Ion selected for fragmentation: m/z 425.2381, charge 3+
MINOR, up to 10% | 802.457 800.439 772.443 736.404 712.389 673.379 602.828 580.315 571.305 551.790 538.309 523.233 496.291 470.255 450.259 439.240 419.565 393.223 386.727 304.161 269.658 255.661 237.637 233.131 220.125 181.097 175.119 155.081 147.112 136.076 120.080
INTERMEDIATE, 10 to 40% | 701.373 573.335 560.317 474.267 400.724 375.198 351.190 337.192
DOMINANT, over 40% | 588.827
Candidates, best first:
1. PGQRVYVVAER | 0.99
Formula: C56H92N18O16
Calculated monoisotopic mass: 1272.6939 Da
Precursor mass error: -1.1 ppm
Neutral mass: 1272.692 Da
What each peak is: 588.827: y10++, 474.267: y4, 375.198: y3, 351.190: b6++, 573.335: y5, 560.317: y9++, 701.373: b6, 400.724: b7++, 800.439: b7, 175.119: y1, 269.658: b5++, 736.404: y6, 136.076: imm Y, 538.309: b5, 220.125: b4++, 237.637: y4++, 439.240: b4, 304.161: y2, 580.315: y10-NH3++, 673.379: a6, 496.291: y8++, 155.081: b2, 450.259: b8++, 772.443: a7, 419.565: precursor-NH3+++

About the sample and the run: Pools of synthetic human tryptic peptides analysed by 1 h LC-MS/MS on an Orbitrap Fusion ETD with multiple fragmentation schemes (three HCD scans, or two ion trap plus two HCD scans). Conditions of this sample: run type: standard. Spectra were acquired by HCD fragmentation. The sample consists of synthetic peptides.